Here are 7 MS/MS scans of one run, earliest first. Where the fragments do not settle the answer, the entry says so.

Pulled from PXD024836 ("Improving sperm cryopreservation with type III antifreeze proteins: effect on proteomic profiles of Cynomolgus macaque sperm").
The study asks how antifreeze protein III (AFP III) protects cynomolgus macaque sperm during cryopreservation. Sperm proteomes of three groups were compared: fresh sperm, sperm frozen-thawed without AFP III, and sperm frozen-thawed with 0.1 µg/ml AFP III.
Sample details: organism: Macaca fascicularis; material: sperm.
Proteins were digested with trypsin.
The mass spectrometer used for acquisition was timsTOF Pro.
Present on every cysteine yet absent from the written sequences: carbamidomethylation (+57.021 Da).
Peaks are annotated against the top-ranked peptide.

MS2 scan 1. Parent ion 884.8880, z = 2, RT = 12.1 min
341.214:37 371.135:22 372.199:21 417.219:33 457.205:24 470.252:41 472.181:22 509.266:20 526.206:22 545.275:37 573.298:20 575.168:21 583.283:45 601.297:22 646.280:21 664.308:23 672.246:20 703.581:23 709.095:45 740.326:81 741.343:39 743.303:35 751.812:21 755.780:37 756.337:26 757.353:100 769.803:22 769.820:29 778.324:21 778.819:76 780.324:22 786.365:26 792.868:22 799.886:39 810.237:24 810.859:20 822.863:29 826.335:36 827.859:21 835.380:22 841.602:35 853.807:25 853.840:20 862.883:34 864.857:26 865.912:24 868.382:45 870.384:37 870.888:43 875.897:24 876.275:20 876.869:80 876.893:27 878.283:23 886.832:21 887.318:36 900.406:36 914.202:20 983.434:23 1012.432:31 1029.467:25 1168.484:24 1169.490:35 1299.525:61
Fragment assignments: 417.219 (y4) | 545.275 (y5 +Q) | 757.353 (y7 +PD) | 1168.484 (y11) | 1299.525 (y12 +M) | 743.303 (y14++ +GE) | 778.819 (y15++ +A) | 341.214 (b4) | 470.252 (b5 +E) | 601.297 (b6 +M) | 786.365 (b8 +GQ) | 1012.432 (b10 +N(-17.03)E) | 740.326 (y7-NH3) | 868.382 (y8-H2O) | 769.820 (y15-H2O++) | 583.283 (b6-H2O) | 573.298 (a6) | 875.897 (precursor-H2O++)
Sequence: LVAGEMGQN(-17.03)EPDQGGQR
Certainty: uncertain, 55%
Next best: LVAGEMGQ(-17.03)NEPDQGGQR (outside chance, 15%); anything else (outside chance, 30%)
These differ only in where the modification sits.

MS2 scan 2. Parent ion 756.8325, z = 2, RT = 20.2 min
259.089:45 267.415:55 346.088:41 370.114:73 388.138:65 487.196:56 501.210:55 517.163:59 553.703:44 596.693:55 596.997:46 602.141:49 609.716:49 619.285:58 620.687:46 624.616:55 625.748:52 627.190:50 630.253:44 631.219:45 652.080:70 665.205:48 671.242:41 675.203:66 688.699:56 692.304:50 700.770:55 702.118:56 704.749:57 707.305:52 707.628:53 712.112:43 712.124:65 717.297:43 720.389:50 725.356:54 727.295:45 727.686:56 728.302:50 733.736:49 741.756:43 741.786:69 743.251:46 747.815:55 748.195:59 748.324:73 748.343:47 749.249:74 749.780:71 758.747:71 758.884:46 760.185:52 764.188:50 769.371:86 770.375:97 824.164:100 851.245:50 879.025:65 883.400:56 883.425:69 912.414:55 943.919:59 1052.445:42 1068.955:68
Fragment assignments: 769.371 (y6) | 883.425 (y7 +N) | 692.304 (y11++) | 259.089 (b2 +EE) | 388.138 (b3 +E) | 501.210 (b4 +L) | 630.253 (b5 +E) | 619.285 (y10-NH3++) | 370.114 (b3-H2O) | 747.815 (precursor-H2O++) | 748.324 (precursor-NH3++)
Sequence: EEELENPM(+15.99)NVHR
Certainty: outside chance, 35%
Next best: anything else (favoured, 65%)

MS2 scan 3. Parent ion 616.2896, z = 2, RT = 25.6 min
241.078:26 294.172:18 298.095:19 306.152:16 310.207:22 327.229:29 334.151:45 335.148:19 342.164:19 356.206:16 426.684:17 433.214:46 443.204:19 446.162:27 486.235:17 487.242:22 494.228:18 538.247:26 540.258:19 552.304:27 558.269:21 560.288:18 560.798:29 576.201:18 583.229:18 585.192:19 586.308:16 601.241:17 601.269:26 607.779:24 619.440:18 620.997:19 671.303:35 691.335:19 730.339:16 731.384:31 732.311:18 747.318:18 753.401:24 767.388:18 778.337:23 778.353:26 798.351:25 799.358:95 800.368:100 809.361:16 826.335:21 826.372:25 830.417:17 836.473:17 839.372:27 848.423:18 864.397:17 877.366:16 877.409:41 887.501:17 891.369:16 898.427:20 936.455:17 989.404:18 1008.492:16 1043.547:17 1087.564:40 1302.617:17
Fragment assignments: 671.303 (y5) | 799.358 (y6 +Q) | 898.427 (y7 +V) | 334.151 (b3 +VN(-17.03)H) | 433.214 (b4 +V) | 747.318 (b7 +QAD) | 877.366 (b8-NH3) | 306.152 (a3) | 607.779 (precursor-NH3++)
Sequence: VN(-17.03)HVQADFYR
Certainty: uncertain, 40%
Next best: anything else (uncertain, 60%)

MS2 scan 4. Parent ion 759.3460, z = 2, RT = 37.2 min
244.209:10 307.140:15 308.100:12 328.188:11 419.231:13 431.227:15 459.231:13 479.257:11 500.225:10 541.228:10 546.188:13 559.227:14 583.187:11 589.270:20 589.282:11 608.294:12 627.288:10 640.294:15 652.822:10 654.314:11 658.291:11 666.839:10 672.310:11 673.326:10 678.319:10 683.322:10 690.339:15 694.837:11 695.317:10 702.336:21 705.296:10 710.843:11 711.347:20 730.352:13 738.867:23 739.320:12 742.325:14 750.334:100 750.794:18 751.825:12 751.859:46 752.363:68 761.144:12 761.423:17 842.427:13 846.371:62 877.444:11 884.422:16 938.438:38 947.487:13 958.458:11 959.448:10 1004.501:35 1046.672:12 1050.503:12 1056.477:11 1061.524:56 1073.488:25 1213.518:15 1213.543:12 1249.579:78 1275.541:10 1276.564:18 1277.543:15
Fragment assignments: 589.270 (y5) | 846.371 (y7 +EQ) | 959.448 (y8 +I) | 1073.488 (y9 +N) | 1275.541 (y11 +DS) | 559.227 (b5) | 672.310 (b6 +I) | 1056.477 (y9-NH3) | 750.334 (precursor-H2O++)
Sequence: EIDSNIEQMSSHK
Certainty: favoured, 80%
Next best: anything else (outside chance, 20%)

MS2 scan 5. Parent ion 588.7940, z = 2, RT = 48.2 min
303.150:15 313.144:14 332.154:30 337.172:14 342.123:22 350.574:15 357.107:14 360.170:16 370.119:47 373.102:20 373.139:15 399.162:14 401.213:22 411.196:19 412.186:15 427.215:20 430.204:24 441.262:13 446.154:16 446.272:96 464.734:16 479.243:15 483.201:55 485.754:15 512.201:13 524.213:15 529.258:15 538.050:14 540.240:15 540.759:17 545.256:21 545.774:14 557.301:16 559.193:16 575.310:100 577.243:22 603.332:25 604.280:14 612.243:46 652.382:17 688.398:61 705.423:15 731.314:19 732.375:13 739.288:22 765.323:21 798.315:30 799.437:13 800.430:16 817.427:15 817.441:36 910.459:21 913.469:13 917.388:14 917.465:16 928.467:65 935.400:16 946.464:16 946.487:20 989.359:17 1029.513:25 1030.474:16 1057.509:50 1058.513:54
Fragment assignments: 446.272 (y3 +WLK) | 575.310 (y4 +E) | 688.398 (y5 +I) | 817.441 (y6 +E) | 928.467 (y7 +E(-18.01)) | 464.734 (y7++) | 1029.513 (y8 +T) | 731.314 (b6) | 917.388 (b7 +W) | 1030.474 (b8 +L) | 557.301 (y4-H2O) | 799.437 (y6-H2O) | 910.459 (y7-H2O) | 332.154 (a3) | 342.123 (internal-TE(-18.01)E) | 483.201 (internal-E(-18.01)EIE)
Sequence: FTE(-18.01)EIEWLK
Certainty: favoured, 75%
Next best: FTEE(-18.01)IEWLK (outside chance, 10%); FT(-18.01)EEIEWLK (outside chance, 10%)
These differ only in where the modification sits.

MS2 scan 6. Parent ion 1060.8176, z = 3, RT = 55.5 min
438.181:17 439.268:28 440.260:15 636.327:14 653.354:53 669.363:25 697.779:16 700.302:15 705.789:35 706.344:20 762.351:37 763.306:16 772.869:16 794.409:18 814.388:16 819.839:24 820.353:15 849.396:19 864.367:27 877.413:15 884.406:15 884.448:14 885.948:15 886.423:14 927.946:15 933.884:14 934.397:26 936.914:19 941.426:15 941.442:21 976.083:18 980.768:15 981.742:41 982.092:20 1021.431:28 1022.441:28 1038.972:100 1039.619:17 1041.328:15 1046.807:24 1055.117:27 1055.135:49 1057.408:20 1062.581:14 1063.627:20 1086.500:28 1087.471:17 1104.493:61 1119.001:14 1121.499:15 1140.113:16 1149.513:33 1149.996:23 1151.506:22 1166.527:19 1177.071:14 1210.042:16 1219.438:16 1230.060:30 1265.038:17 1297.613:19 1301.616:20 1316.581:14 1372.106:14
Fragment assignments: 438.181 (y3 +MCK) | 762.351 (y7) | 849.396 (y8 +S) | 1021.431 (y10 +GD) | 1149.513 (y11 +Q) | 705.789 (y13++ +TC) | 763.306 (y14++ +D) | 819.839 (y15++ +I) | 933.884 (y17++ +GK(+43.01)) | 1038.972 (y19++ +PL) | 653.354 (b6) | 884.406 (b8 +CA) | 941.442 (b9 +G) | 1104.493 (b10 +Y) | 885.948 (b16++) | 1166.527 (b21++) | 1210.042 (b22++ +S) | 1372.106 (b26++) | 636.327 (b6-NH3) | 1086.500 (b10-H2O) | 1087.471 (b10-NH3) | 1297.613 (b12-NH3) | 877.413 (b16-NH3++) | 927.946 (b17-NH3++) | 1230.060 (b23-NH3++) | 1055.135 (precursor-NH3+++) | 1022.441 (y10 isotope)
Sequence: IQPTNVCAGYPLGK(+43.01)IDTCQGDSGGPLMCK
Certainty: uncertain, 40%
Next best: anything else (uncertain, 60%)

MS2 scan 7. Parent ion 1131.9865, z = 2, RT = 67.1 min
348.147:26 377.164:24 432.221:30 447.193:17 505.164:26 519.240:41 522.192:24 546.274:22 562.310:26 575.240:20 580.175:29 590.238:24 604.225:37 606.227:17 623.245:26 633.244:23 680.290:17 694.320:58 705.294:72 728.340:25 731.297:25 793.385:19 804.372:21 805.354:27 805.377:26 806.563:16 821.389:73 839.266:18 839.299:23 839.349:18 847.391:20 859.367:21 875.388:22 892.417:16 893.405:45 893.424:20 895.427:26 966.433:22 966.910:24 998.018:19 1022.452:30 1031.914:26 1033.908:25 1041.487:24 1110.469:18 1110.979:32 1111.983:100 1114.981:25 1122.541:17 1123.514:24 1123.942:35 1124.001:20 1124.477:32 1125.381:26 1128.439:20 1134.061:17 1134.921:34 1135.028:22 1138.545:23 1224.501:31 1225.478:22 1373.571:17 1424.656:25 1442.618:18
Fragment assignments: 377.164 (y3 +DDK) | 519.240 (y5 +AA) | 839.299 (y7 +CC) | 1224.501 (y10 +VDK(+43.01)) | 1442.618 (y12 +AF) | 966.433 (y16++) | 575.240 (b5) | 821.389 (b7 +FV) | 892.417 (b8 +A) | 1138.545 (b10 +FV) | 705.294 (b6-NH3) | 804.372 (b7-NH3) | 875.388 (b8-NH3) | 1022.452 (b9-NH3) | 793.385 (a7) | 432.221 (internal-NFVA)
Sequence: TVMENFVAFVDK(+43.01)CCAADDK
Certainty: favoured, 65%
Next best: TVMENFVAFVDKCCAADDK(+43.01) (outside chance, 20%)
These differ only in where the modification sits.